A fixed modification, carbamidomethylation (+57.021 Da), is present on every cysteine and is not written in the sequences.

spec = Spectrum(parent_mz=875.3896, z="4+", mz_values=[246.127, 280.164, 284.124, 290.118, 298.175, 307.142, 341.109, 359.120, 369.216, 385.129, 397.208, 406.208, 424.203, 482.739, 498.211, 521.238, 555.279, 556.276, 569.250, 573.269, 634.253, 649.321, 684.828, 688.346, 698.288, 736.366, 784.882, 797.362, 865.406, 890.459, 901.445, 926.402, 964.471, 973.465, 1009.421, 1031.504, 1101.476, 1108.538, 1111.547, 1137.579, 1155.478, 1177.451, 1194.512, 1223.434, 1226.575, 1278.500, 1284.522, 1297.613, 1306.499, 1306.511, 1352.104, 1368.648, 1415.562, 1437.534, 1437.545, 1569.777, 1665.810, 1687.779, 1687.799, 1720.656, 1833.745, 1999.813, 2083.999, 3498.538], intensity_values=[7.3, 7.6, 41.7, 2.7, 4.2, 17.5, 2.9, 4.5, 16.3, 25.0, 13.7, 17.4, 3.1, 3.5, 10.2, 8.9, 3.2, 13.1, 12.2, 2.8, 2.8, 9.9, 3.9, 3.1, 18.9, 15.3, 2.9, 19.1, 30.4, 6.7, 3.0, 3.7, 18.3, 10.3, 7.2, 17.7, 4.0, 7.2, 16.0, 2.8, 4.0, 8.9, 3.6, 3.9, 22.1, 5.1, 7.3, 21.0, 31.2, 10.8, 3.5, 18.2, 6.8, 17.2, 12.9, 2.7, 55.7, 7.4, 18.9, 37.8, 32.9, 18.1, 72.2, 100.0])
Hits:
- SHCIAEVENDEMPADLPSLAADFVESKDVCK plus a sodium ion in place of a proton (+21.982 Da), site not determined | good
Protein: Albumin (ALB, P02768)
Species: Homo sapiens
Measured neutral mass: 3497.529 Da
Peaks accounted for:
y2	307.142
y3	406.208
y4	521.238
y6	736.366
y6^3	246.127
y7	865.406
y8	964.471
y8^2	482.739
y9	1111.547
y9^2	556.276
y10	1226.575
y11	1297.613
y12	1368.648
y12^2	684.828
y14^2	784.882
y15	1665.810
y19^2	1031.504
b3	385.129
b4	498.211
b5	569.250
b6	698.288
b7	797.362
b8	926.402
b10	1177.451
b11	1306.499
b12	1437.534
b15	1720.656
b16	1833.745
b18^2	1009.421
b20^2	1101.476
b22^2	1194.512
y2-17	290.118
y7-18^2	424.203
b18-18	1999.813
a11	1278.500
parent	3498.538
internal LPS-18	280.164
internal PAD	284.124
internal LPS	298.175
internal PSLA	369.216
internal PADL	397.208
internal PSLAAD	555.279

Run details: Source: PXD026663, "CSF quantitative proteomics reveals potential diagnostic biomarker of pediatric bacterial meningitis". Organism of origin: Homo sapiens. Label-free proteomics of cerebrospinal fluid from children with bacterial meningitis, viral meningitis and non-infected hospital controls. The aim is to find proteins that distinguish bacterial meningitis from the other groups as diagnostic biomarkers. Sample details: material: cerebrospinal fluid. Peptides were produced with trypsin as the protease. The peptides were measured on Q Exactive. Fragments with a clear isotope pattern were recalculated as singly charged ions.